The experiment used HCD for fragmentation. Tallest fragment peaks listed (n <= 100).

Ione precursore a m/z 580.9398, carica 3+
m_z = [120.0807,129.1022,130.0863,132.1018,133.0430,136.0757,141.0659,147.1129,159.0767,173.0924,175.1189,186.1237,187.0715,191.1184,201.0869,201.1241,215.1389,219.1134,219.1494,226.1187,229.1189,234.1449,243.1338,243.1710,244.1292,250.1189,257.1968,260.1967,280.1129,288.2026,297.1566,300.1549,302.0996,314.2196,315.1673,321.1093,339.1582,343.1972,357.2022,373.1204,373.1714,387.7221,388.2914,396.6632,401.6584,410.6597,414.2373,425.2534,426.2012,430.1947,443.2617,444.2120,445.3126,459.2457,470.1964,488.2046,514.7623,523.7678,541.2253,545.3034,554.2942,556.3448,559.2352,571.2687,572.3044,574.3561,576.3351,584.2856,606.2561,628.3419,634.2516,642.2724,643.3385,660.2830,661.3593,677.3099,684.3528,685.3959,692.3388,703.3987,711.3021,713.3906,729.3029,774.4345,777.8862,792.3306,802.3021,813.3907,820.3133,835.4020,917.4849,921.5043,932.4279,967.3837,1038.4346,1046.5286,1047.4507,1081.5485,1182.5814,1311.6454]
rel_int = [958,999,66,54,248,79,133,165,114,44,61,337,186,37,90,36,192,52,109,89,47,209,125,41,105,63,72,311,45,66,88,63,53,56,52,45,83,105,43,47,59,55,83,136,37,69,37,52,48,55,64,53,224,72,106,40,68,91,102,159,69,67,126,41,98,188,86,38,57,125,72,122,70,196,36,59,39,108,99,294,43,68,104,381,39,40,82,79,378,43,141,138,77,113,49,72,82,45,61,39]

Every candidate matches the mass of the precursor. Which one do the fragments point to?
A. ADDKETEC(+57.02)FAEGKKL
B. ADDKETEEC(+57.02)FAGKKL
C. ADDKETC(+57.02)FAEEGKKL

Selected: C, ADDKETC(+57.02)FAEEGKKL.

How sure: confident
Ion assignments:
* 120.0807 = immonium F
* 132.1018 = y1
* 133.0430 = immonium C(cam)
* 159.0767 = a2
* 173.0924 = int AE-CO
* 186.1237 = int GK
* 187.0715 = b2
* 191.1184 = int FA-CO
* 201.0869 = int AE
* 219.1134 = int FA
* 243.1710 = y2-NH3
* 244.1292 = int DK
* 257.1968 = int KK
* 260.1967 = y2
* 297.1566 = int EGK-H2O
* 302.0996 = b3
* 314.2196 = int GKK
* 315.1673 = int EGK
* 343.1972 = y6-H2O 2+
* 373.1714 = int DKE
* 387.7221 = y7 2+
* 388.2914 = y3
* 401.6584 = b7-H2O 2+
* 410.6597 = b7 2+
* 430.1947 = b4
* 443.2617 = int EGKK
* 444.2120 = int EEGK
* 445.3126 = y4
* 541.2253 = b5-H2O
* 556.3448 = y5-H2O
* 559.2352 = b5
* 574.3561 = y5
* 642.2724 = b6-H2O
* 660.2830 = b6
* 703.3987 = y6
* 774.4345 = y7
* 802.3021 = b7-H2O
* 820.3133 = b7
* 921.5043 = y8
* 967.3837 = b8
* 1182.5814 = y10